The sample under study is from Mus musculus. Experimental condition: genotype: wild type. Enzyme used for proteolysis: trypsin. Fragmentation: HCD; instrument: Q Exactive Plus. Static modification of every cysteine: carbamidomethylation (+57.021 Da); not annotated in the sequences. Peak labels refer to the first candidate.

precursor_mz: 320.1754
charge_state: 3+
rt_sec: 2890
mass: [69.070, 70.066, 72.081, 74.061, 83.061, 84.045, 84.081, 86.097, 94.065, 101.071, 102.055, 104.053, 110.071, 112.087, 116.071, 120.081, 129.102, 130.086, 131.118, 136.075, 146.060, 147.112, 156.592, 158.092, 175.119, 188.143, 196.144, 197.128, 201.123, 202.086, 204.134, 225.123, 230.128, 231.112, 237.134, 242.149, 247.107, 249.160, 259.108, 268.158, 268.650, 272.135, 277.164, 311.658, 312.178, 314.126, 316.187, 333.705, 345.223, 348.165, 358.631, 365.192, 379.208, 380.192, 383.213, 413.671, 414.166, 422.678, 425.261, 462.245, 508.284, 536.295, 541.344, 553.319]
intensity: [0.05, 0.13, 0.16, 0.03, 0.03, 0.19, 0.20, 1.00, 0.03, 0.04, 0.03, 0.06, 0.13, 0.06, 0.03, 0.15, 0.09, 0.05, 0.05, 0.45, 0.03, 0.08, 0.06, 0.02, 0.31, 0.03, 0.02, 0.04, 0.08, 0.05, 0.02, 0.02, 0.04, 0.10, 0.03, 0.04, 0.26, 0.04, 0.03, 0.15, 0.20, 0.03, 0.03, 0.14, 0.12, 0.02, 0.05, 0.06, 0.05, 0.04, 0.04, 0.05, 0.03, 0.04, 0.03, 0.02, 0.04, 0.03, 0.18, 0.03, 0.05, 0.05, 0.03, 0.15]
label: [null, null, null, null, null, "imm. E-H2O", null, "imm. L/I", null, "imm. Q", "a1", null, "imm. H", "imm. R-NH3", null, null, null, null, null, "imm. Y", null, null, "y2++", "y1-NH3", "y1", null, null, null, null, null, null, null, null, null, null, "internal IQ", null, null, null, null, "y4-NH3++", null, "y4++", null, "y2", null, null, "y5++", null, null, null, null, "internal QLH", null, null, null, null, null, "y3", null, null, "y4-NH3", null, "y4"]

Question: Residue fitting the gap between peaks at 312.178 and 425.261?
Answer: Observed 113.083, residue mass 113.084, matched to leucine or isoleucine (L/I).

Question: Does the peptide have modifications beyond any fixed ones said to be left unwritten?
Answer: Negative.

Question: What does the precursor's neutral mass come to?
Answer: The value is 957.504 Da, the product of (m/z − 1.00728) and 3.

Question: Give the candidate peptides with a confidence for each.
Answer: {"EYIQLHR": 0.99}